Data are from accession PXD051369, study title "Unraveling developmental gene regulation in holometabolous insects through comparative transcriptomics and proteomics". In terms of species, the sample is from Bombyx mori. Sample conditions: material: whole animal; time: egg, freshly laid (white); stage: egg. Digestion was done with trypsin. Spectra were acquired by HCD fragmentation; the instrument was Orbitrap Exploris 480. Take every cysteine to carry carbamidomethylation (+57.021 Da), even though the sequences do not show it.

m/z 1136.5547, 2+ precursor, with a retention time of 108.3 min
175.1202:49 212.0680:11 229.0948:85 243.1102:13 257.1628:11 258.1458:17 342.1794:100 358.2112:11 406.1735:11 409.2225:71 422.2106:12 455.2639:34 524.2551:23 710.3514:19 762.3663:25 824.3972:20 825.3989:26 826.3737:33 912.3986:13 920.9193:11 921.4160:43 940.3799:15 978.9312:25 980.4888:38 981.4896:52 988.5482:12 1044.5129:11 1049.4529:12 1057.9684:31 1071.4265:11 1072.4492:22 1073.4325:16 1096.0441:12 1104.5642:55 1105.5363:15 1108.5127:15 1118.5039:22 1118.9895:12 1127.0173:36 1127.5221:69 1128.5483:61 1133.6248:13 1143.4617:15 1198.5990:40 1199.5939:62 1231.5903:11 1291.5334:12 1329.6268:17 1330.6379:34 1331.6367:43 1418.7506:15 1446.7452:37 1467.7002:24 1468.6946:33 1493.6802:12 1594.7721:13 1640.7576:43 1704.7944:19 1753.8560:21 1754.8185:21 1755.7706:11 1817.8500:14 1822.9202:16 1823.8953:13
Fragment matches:
212.0680  b2-NH3
229.0948  b2
257.1628  y2-H2O
258.1458  y2-NH3
342.1794  b3
358.2112  y3-CH4SO
422.2106  y3
455.2639  b4
762.3663  y6-CH4SO
826.3737  y6
1104.5642  precursor-CH4SO^2
1133.6248  b9
1231.5903  y10-CH4SO
1418.7506  a12
1446.7452  b12
1640.7576  y13-CH4SO
1753.8560  y14-CH4SO
1817.8500  y14
First choice: NNLLLFFDRPSEPCFM(+15.99)QK (90%)
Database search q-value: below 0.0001
Order not shown by the fragments: L5-R9, P10-E12, P13-F15, M16-K18